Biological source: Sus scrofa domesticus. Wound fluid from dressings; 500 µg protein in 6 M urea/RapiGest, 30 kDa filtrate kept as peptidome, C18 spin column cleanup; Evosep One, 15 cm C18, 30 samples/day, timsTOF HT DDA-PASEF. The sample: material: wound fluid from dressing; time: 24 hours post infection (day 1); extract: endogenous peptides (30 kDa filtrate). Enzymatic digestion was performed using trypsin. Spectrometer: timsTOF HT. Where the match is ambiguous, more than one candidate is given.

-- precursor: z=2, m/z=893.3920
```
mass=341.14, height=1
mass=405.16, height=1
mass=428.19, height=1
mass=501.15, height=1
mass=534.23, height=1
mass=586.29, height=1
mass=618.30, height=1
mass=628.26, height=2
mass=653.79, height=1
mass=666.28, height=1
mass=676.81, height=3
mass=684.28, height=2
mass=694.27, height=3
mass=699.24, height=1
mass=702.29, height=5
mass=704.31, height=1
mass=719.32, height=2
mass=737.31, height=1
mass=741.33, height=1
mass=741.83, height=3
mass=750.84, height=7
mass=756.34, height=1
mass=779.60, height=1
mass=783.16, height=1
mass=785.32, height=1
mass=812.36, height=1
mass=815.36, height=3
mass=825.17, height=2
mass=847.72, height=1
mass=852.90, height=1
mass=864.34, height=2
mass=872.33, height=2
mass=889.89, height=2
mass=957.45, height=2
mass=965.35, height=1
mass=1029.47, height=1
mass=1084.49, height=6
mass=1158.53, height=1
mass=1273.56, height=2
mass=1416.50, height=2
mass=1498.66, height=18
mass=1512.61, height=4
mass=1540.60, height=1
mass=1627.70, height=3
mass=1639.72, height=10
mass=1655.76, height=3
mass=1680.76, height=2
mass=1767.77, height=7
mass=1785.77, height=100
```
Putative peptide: GTEPQDEAKQPAEEEQ
Estimated confidence: near certain
Molecular formula: C72H112N20O33
Calculated monoisotopic mass: 1784.7701 Da
Share of listed intensity explained: 69%
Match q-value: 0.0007
Protein match: Ran-specific GTPase-activating protein (A0A8D1A261)
Location: 191-206
Protein's organism: Sus scrofa
Observed mass: 1784.769 Da
Interpreted peaks: 405.16 y3; 534.23 b10-NH3^2; 628.26 b6; 684.28 y6-H2O; 702.29 y6; 741.33 y13-NH3^2; 1029.47 y9; 1084.49 b10; 1158.53 y10; 1273.56 y11; 1498.66 y13; 1627.70 y14; 1639.72 b15; 1785.77 parent